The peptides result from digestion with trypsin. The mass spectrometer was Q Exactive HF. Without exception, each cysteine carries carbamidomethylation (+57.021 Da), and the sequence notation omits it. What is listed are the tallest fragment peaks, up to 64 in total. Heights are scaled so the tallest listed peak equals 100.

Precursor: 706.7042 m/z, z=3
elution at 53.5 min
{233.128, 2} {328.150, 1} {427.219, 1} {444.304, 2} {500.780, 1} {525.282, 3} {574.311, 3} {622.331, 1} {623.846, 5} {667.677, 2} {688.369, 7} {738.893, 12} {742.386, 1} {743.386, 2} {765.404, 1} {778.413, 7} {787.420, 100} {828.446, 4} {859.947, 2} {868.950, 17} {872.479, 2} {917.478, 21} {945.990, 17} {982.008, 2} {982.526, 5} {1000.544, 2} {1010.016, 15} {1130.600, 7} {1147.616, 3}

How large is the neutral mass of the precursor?
2117.091 Da, i.e. (m/z − 1.00728) × 3.

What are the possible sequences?
VGAGPYPTEVFGALAEDLRR
Chance of being right: 99%
Also possible: nothing close

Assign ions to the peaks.
y3 = 444.304, y5 = 688.369, y7 = 872.479, y9 = 1000.544, y9++ = 500.780, y10 = 1147.616, y10++ = 574.311, y11++ = 623.846, y13++ = 738.893, y14++ = 787.420, y15++ = 868.950, y16++ = 917.478, y17++ = 945.990, y19++ = 1010.016, y6-NH3 = 742.386, y9-H2O = 982.526, y10-NH3 = 1130.600, y14-H2O++ = 778.413, y15-H2O++ = 859.947, int. PTE = 328.150, int. PTEV = 427.219

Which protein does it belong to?
Adenylosuccinate synthetase (PPAR00522_LOCUS1097, A0A7S0UPU2, Polytomella parva), residues 321 to 340.

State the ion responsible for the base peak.
The peak at m/z 787.420 belongs to y14++, i.e. the last 14 residues (PTEVFGALAEDLRR), charge 2+.

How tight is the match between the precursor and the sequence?
The calculated m/z equals 706.7041; accordingly, the error equals +0.1 ppm.